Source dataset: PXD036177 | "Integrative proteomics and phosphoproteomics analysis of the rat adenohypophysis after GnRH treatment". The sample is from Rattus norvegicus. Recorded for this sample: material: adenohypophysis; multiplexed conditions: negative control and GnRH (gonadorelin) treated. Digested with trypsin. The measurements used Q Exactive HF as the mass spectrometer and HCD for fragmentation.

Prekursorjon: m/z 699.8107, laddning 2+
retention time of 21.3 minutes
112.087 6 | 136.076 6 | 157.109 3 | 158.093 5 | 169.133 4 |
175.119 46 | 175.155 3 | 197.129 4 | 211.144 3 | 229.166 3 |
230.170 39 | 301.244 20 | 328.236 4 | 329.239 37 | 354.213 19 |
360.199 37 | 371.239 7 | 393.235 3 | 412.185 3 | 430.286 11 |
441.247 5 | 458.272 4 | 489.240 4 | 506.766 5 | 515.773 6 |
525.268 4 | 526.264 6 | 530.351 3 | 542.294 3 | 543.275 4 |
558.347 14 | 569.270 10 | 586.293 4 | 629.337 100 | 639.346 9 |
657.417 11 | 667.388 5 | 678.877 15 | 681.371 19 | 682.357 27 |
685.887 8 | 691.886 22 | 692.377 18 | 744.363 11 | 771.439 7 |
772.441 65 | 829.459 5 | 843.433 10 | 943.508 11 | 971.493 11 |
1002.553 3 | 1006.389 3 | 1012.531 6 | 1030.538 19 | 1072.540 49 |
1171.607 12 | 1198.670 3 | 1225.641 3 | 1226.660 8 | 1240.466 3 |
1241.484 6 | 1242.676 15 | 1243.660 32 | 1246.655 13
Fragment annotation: 175.119 = y1, 1006.389 = y7, 393.235 = b1, 157.109 = y1-18, 158.093 = y1-17, 112.087 = Imm-R-17, 136.076 = Imm-Y, 230.170 = cleaved tag
Best candidate: [TMT6plex]-YQC[Carbamidomethyl]YC[Carbamidomethyl]YGR
Confidence in the match: good, 85%
Runners-up: n/a
Modifications: a TMT 6/10/11-plex tag on the N-terminus, carbamidomethylation on C3 and carbamidomethylation on C5
Formula: C58[13C]4H88N15[15N]O17S2
Protein match: Fibronectin (Fn1, P04937)
Precursor neutral mass: 1397.607 Da